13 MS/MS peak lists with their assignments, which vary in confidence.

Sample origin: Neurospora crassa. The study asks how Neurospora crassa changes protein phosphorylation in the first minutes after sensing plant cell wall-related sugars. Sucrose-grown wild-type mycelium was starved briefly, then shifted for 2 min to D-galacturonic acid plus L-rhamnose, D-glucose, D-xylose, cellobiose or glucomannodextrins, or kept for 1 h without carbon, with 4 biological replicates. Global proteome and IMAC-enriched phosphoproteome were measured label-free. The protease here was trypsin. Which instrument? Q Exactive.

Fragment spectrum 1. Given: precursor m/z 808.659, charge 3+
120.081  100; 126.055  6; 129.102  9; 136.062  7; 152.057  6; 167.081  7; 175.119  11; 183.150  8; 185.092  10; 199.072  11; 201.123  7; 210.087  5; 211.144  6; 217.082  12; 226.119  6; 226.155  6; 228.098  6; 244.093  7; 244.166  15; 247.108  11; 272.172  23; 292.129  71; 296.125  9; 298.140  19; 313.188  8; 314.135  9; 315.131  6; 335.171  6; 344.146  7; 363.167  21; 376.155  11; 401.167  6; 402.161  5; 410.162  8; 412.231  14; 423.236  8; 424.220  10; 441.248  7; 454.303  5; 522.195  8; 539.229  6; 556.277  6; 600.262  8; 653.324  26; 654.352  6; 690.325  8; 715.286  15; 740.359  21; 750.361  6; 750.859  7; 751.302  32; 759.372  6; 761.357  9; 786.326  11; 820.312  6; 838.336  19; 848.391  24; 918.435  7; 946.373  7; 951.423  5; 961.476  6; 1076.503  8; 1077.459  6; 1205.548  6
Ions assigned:
m/z 120.081: Imm-F
m/z 129.102: y1-18
m/z 167.081: internal PS-18
m/z 185.092: internal PS
m/z 199.072: internal SE-18
m/z 201.123: internal LS
m/z 217.082: internal SE
m/z 226.155: y2-18
m/z 244.093: internal QD
m/z 244.166: y2
m/z 292.129: b3
m/z 296.125: internal PSE-18
m/z 313.188: y3-98
m/z 314.135: internal PSE
m/z 315.131: internal AQD
m/z 335.171: a4
m/z 363.167: b4
m/z 376.155: y6^2
m/z 401.167: internal PSES
m/z 402.161: internal SAQD
m/z 441.248: y4-98
m/z 522.195: y4-17
m/z 539.229: y4
m/z 556.277: y5-98
m/z 600.262: internal PSESAQ
m/z 653.324: y6-98
m/z 740.359: y7-98
m/z 751.302: y6
m/z 838.336: y7
m/z 951.423: y8
m/z 1077.459: b11
Ranked matches:
- SGFAPSESAQDASS(+79.97)ALSPDQS(+79.97)PK - 0.45
- SGFAPSESAQDAS(+79.97)SALSPDQS(+79.97)PK - 0.40
Measured neutral mass: 2422.955 Da

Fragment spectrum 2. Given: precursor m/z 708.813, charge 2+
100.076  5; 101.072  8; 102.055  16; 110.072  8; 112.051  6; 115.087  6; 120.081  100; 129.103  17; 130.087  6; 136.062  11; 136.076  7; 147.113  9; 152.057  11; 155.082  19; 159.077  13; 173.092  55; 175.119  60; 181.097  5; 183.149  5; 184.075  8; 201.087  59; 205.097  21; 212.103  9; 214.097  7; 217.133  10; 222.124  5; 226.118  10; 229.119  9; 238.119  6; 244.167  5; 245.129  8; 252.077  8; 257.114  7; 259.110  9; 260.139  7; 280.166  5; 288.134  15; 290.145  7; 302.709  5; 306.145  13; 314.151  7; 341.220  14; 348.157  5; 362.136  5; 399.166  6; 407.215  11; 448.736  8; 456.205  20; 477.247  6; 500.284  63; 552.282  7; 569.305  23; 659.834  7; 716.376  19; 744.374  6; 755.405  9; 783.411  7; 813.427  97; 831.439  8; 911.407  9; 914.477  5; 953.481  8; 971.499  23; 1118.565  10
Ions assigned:
m/z 102.055: Imm-E
m/z 120.081: Imm-F
m/z 159.077: internal GT
m/z 173.092: a2
m/z 175.119: y1
m/z 201.087: b2
m/z 205.097: internal FG
m/z 217.133: internal PF-28
m/z 229.119: internal LD
m/z 245.129: internal PF
m/z 288.134: internal FGT-18
m/z 290.145: y2
m/z 306.145: internal FGT
m/z 348.157: b3
m/z 399.166: y6-17^2
m/z 407.215: y7-98^2
m/z 456.205: y7^2
m/z 500.284: y4
m/z 569.305: y5-98
m/z 659.834: prec-98^2
m/z 716.376: y6-98
m/z 813.427: y7-98
m/z 911.407: y7
m/z 914.477: y8-98
m/z 971.499: y9-98
m/z 1118.565: y10-98
Ranked matches:
- AEFGTPFS(+79.97)PLDR - 0.99
Theoretical neutral mass: 1415.6122 Da
Explained intensity: 70%
Measured neutral mass: 1415.611 Da

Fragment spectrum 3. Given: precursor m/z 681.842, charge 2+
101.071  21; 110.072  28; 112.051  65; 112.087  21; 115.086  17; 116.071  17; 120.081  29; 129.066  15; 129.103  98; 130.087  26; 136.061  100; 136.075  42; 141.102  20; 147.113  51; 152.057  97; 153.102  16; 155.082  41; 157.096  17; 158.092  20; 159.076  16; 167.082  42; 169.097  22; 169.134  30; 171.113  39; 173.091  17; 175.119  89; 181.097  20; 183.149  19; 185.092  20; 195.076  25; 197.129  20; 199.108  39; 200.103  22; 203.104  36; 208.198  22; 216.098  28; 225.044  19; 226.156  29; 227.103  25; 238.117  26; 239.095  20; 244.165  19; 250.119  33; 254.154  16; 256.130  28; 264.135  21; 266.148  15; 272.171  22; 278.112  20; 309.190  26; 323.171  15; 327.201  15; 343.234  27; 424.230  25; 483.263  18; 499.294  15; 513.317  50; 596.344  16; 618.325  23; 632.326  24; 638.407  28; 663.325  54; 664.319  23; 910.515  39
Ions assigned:
m/z 101.071: Imm-Q
m/z 112.087: Imm-R-17
m/z 158.092: y1-17
m/z 171.113: a2
m/z 175.119: y1
m/z 181.097: b2-18
m/z 199.108: b2
m/z 238.117: b3-18
m/z 256.130: b3
m/z 513.317: y5
m/z 596.344: y6-98
m/z 910.515: y9-98
Ranked matches:
- TPGVSVQT(+79.97)PLAGR - 0.65
- TPGVS(+79.97)VQTPLAGR - 0.35
Measured neutral mass: 1361.669 Da

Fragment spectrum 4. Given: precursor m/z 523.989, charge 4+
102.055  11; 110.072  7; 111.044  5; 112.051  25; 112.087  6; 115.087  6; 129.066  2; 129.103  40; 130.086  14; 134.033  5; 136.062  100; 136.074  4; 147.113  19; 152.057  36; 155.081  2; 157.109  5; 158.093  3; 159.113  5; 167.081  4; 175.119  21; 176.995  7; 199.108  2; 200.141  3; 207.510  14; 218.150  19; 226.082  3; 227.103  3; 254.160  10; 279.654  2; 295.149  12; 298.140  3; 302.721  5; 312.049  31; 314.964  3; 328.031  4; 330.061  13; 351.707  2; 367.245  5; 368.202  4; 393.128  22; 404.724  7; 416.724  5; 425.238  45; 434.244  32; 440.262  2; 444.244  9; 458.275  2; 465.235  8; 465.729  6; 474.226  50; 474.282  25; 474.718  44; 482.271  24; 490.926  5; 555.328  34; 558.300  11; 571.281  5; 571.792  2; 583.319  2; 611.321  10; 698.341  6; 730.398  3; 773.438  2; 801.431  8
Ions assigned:
m/z 102.055: Imm-E
m/z 112.087: Imm-R-17
m/z 129.103: y1-18
m/z 130.086: y1-17
m/z 147.113: y1
m/z 175.119: b3-18^2
m/z 200.141: y2-18
m/z 218.150: y2
m/z 254.160: b2
m/z 367.245: b3
m/z 444.244: y4
m/z 482.271: b4
m/z 571.281: y10^2
m/z 583.319: a5
m/z 611.321: b5
m/z 698.341: b6
Ranked matches:
- RPLDESSS(+79.97)PSRNDQPEAK - 0.75
- RPLDESS(+79.97)SPSRNDQPEAK - 0.20
Measured neutral mass: 2091.927 Da

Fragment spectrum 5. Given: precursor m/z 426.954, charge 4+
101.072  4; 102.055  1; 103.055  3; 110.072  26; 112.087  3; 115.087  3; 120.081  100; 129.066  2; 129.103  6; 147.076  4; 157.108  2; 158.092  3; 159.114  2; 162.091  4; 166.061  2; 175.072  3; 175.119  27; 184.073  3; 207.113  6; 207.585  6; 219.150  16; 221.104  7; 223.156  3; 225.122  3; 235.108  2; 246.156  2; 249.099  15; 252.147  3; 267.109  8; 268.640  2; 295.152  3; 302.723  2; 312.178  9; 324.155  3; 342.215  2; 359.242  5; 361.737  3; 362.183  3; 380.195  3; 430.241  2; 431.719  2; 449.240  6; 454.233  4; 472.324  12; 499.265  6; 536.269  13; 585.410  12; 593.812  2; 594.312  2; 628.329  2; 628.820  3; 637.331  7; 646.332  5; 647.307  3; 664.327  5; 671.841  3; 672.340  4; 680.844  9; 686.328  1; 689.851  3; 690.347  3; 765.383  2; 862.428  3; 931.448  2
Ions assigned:
m/z 101.072: Imm-Q
m/z 110.072: Imm-H
m/z 112.087: Imm-R-17
m/z 120.081: Imm-F
m/z 147.076: internal SS-28
m/z 157.108: y1-18
m/z 158.092: y1-17
m/z 175.072: internal SS
m/z 175.119: y1
m/z 207.113: internal FS-28
m/z 219.150: a2
m/z 225.122: y3^2
m/z 235.108: internal FS
m/z 268.640: y4^2
m/z 295.152: y2-17
m/z 312.178: y2
m/z 324.155: y5-17^2
m/z 430.241: internal SSVR
m/z 431.719: y7^2
m/z 449.240: y3
m/z 536.269: y4
m/z 593.812: y10-98^2
m/z 594.312: y10-98^2 isotope
m/z 637.331: y11-98^2
m/z 647.307: y5-17
m/z 664.327: y5
m/z 680.844: y12-98^2
m/z 765.383: y6
m/z 862.428: y7
m/z 931.448: y8-98
Ranked matches:
- VFSSVRS(+79.97)PTQSHHR - 0.95
Theoretical neutral mass: 1703.7893 Da
Explained intensity: 65%
Measured neutral mass: 1703.787 Da

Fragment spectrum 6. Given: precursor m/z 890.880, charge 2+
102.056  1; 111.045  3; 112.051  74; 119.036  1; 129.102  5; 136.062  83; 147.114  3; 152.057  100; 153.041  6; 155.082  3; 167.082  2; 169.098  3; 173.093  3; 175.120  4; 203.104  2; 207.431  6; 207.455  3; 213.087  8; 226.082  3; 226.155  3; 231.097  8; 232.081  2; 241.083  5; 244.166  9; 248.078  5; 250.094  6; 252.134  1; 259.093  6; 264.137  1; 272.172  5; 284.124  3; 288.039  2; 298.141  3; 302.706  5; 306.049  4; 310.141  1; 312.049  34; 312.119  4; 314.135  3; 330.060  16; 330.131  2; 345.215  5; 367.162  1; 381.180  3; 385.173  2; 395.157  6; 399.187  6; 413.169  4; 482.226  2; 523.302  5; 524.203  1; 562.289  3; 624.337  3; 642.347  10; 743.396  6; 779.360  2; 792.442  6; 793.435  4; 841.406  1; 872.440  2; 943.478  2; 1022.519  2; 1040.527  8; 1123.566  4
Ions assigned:
m/z 102.056: a1
m/z 129.102: y1-18
m/z 147.114: y1
m/z 226.155: y2-18
m/z 231.097: a2
m/z 241.083: b2-18
m/z 244.166: y2
m/z 259.093: b2
m/z 312.119: b3-18
m/z 330.131: b3
m/z 345.215: y3
m/z 413.169: b4-18
m/z 562.289: y11-98^2
m/z 624.337: y6-18
m/z 642.347: y6
m/z 743.396: y7
m/z 872.440: y8
m/z 943.478: y9
m/z 1022.519: y10-18
m/z 1040.527: y10
m/z 1123.566: y11-98
Ranked matches:
- EEATET(+79.97)PAETPAETPK - 0.98
Theoretical neutral mass: 1779.7452 Da
Explained intensity: 18%
Measured neutral mass: 1779.745 Da

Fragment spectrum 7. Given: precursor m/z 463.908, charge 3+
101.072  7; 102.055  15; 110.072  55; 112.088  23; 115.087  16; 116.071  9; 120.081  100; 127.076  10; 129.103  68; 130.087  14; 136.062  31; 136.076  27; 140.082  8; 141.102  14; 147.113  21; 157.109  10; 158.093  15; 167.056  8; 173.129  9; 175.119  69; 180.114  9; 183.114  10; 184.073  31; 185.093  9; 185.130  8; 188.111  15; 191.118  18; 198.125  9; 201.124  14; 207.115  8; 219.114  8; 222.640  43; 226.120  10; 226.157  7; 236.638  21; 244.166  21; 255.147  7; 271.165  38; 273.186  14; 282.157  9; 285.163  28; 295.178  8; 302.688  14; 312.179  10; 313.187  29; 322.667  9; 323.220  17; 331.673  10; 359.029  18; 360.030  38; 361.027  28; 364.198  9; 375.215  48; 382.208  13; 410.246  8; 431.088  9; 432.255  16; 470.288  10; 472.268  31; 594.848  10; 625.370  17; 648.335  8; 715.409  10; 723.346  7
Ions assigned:
m/z 110.072: Imm-H
m/z 129.103: y1-18
m/z 130.087: y1-17
m/z 147.113: y1
m/z 173.129: a2
m/z 183.114: b2-18
m/z 191.118: y3^2
m/z 201.124: b2
m/z 226.157: y2-18
m/z 244.166: y2
m/z 364.198: y3-17
Ranked matches:
- LSLTGPPNGGDHPK - 0.90
Theoretical neutral mass: 1388.7048 Da
Explained intensity: 20%
Measured neutral mass: 1388.702 Da

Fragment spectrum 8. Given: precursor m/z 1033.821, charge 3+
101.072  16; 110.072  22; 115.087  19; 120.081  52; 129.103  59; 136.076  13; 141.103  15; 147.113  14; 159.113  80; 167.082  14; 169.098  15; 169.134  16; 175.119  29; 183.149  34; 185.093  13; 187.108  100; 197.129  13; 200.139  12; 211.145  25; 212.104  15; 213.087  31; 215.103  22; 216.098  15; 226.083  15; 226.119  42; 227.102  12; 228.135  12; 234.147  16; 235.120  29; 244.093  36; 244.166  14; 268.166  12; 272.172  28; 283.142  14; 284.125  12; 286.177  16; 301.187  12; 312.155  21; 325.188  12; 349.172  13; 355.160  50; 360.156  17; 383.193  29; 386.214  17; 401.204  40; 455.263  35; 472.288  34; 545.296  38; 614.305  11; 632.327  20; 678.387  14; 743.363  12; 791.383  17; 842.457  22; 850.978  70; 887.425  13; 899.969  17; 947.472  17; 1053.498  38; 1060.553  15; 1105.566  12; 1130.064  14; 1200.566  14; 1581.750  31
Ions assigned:
m/z 101.072: Imm-Q
m/z 110.072: Imm-H
m/z 120.081: Imm-F
m/z 159.113: a2
m/z 169.098: b2-18
m/z 175.119: y1
m/z 183.149: internal PL-28
m/z 187.108: b2
m/z 211.145: internal PL
m/z 215.103: internal VD
m/z 216.098: internal NE-28
m/z 226.083: internal NE-18
m/z 226.119: internal PQ
m/z 227.102: internal EP
m/z 228.135: y4-17^2
m/z 235.120: internal PH
m/z 244.093: internal NE
m/z 268.166: b3-18
m/z 272.172: y2
m/z 286.177: b3
m/z 355.160: internal EPQ
m/z 383.193: b4-18
m/z 401.204: b4
m/z 455.263: y4-17
m/z 472.288: y4
m/z 678.387: internal PQEPLL
m/z 743.363: b7
m/z 791.383: y14-98^2
m/z 887.425: y8
m/z 1053.498: y10-98
m/z 1130.064: y20-98^2
m/z 1200.566: y11-98
m/z 1581.750: y14-98
Ranked matches:
- SVVDVNEPQEPLLPHFFPS(+79.97)GENDSIPR - 0.90
Theoretical neutral mass: 3098.4386 Da
Explained intensity: 61%
Measured neutral mass: 3098.441 Da

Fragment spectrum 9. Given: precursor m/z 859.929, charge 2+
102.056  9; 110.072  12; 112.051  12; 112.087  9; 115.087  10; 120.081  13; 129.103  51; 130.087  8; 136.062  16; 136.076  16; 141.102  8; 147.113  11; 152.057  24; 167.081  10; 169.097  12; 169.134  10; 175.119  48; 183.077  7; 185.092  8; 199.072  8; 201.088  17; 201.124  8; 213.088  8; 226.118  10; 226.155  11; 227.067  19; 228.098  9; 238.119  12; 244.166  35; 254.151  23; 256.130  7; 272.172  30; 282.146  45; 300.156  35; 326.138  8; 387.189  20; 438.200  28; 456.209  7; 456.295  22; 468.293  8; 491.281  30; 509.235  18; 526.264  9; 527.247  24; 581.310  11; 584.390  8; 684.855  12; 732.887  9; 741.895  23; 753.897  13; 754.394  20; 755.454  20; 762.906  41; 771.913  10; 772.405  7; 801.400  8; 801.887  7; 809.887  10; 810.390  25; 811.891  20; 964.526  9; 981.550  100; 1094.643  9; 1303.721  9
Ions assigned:
m/z 102.056: Imm-E
m/z 112.087: Imm-R-17
m/z 175.119: y1
m/z 183.077: b2-18
m/z 201.088: b2
m/z 282.146: b3-18
m/z 300.156: b3
m/z 387.189: b4
m/z 456.209: b5-98
m/z 456.295: y4
m/z 491.281: y9^2
m/z 526.264: internal PEGNK
m/z 527.247: b6-98
m/z 584.390: y5
m/z 755.454: y7
m/z 964.526: y9-17
m/z 981.550: y9
m/z 1094.643: y10
Ranked matches:
- (+42.01)-ASVSS(+79.97)ALPEGNKPALR - 0.98
Theoretical neutral mass: 1717.8400 Da
Explained intensity: 38%
Measured neutral mass: 1717.843 Da

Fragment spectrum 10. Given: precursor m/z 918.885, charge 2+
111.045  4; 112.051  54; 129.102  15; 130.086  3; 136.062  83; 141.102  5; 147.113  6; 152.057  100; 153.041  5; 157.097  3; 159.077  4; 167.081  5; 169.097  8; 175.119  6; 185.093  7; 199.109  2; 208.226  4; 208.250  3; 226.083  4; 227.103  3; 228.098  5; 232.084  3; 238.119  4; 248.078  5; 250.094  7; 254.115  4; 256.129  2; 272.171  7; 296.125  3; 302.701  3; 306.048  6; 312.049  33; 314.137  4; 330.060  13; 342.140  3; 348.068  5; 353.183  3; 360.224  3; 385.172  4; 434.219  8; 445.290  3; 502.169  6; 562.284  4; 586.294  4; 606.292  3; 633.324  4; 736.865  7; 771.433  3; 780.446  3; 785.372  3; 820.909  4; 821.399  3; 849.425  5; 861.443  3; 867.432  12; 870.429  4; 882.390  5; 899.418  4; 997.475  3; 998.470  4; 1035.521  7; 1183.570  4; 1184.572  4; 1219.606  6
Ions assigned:
m/z 141.102: a2
m/z 169.097: b2
m/z 175.119: y1
m/z 238.119: b3-18
m/z 256.129: b3
m/z 272.171: y2
m/z 353.183: b4
m/z 434.219: y9-98^2
m/z 502.169: b5-18
m/z 586.294: y6-98
m/z 606.292: b7-98
m/z 867.432: y9-98
m/z 1035.521: y11-98
m/z 1219.606: y13-98
Ranked matches:
- APSPS(+79.97)PSPAPPSGSST(+79.97)PR - 0.45
- APSPS(+79.97)PSPAPPSGSS(+79.97)TPR - 0.20
- APSPS(+79.97)PSPAPPSGS(+79.97)STPR - 0.15
Measured neutral mass: 1835.755 Da

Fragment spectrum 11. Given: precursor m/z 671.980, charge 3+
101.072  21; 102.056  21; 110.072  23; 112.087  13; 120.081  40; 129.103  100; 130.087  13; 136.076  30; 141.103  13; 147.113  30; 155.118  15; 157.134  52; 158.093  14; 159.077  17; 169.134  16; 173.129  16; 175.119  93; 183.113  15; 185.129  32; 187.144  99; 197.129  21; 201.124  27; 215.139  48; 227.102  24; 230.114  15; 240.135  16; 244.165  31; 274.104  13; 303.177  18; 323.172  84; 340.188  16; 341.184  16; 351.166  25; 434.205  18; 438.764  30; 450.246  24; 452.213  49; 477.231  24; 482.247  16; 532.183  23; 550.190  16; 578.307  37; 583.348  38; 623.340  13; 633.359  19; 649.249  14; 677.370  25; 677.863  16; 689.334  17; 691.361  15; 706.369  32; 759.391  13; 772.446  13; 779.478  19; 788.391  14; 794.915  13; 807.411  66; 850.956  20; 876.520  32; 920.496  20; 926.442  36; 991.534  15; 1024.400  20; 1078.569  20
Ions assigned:
m/z 101.072: Imm-Q
m/z 102.056: Imm-E
m/z 112.087: Imm-R-17
m/z 120.081: Imm-F
m/z 158.093: y1-17
m/z 175.119: y1
m/z 274.104: internal GES
m/z 303.177: y2
m/z 351.166: b4-98
m/z 450.246: y3
m/z 452.213: b5-98
m/z 532.183: b5-18
m/z 550.190: b5
m/z 578.307: y4
m/z 689.334: y5-17
m/z 706.369: y5
m/z 807.411: y6
m/z 920.496: y7
m/z 991.534: y8
m/z 1078.569: y9
Ranked matches:
- (-17.03)-QGS(+79.97)LTGESLSALTQQFQR - 0.85
- (-17.03)-QGSLT(+79.97)GESLSALTQQFQR - 0.05
- (-17.03)-QGSLTGES(+79.97)LSALTQQFQR - 0.05
Theoretical neutral mass: 2012.9205 Da
Explained intensity: 33%
Measured neutral mass: 2012.918 Da

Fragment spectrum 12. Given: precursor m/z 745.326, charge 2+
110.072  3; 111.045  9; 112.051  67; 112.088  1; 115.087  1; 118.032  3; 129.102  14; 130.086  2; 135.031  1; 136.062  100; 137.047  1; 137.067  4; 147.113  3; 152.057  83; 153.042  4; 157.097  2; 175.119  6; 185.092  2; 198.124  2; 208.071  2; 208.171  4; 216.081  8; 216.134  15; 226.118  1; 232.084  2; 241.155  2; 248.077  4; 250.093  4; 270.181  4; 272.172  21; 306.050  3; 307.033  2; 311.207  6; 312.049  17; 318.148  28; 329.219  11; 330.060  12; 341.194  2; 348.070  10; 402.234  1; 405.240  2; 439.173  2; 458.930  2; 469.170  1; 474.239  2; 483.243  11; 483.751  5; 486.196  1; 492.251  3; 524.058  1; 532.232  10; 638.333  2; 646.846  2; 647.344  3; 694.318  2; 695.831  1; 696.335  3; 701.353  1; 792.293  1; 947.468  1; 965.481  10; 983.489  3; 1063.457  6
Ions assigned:
m/z 112.088: Imm-R-17
m/z 175.119: y1
m/z 198.124: b2-18
m/z 216.134: b2
m/z 272.172: y2
m/z 311.207: b3-18
m/z 329.219: b3
m/z 341.194: y3-98
m/z 439.173: y3
m/z 532.232: y10-98^2
m/z 696.335: prec-98^2
m/z 1063.457: y10-98
Ranked matches:
- SKIPGGS(+79.97)KTDS(+79.97)PR - 0.50
- SKIPGGSKT(+79.97)DS(+79.97)PR - 0.35
Measured neutral mass: 1488.637 Da

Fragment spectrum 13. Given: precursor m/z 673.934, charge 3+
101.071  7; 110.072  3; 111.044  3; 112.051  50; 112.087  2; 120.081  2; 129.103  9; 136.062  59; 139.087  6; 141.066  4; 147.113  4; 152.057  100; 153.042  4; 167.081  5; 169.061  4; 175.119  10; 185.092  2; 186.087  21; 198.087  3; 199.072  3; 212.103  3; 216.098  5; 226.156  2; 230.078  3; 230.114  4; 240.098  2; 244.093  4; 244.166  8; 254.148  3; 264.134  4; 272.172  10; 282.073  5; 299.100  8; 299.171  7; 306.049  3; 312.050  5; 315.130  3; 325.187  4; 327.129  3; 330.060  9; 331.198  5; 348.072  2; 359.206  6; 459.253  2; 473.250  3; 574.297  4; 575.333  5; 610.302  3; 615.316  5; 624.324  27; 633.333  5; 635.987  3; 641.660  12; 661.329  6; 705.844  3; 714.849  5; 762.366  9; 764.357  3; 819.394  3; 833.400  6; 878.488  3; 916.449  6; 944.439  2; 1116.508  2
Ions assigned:
m/z 112.087: Imm-R-17
m/z 175.119: y1
m/z 230.078: b2
m/z 299.100: b3-98
m/z 359.206: y3
m/z 473.250: y4
m/z 574.297: y5
m/z 661.329: y6
m/z 714.849: y14-98^2
m/z 762.366: y7
m/z 819.394: y8
m/z 916.449: y9
m/z 1116.508: y11-98
Ranked matches:
- NDS(+79.97)PPSKMS(+79.97)PGTSTNPSR - 0.90
Theoretical neutral mass: 2018.7806 Da
Explained intensity: 13%
Measured neutral mass: 2018.780 Da